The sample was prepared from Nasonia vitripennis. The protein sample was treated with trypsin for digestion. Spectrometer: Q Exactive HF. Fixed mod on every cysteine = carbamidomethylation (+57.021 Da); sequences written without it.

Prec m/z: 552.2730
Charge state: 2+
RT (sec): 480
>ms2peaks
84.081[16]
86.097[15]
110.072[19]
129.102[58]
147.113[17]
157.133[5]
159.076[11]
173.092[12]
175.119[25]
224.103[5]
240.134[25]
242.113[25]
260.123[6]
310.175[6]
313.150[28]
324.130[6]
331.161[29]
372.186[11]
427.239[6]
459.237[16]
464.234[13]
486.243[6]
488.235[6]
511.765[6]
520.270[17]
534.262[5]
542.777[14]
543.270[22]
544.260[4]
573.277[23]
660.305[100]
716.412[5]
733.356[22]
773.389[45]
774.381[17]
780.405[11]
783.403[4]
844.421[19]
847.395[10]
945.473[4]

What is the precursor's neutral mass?
That works out to 1102.531 Da: (m/z − 1.00728) × 2.

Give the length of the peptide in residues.
The peptide has 11 residues.

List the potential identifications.
1. ASTAISSSSHR - 99%

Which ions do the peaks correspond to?
  86.097 imm(L/I)
  110.072 imm(H)
  159.076 b2
  173.092 int TA
  175.119 y1
  242.113 b3-H2O
  260.123 b3
  313.150 b4-H2O
  331.161 b4
  464.234 y9-H2O++
  486.243 y4
  543.270 prec-H2O++
  573.277 y5
  660.305 y6
  773.389 y7
  844.421 y8
  945.473 y9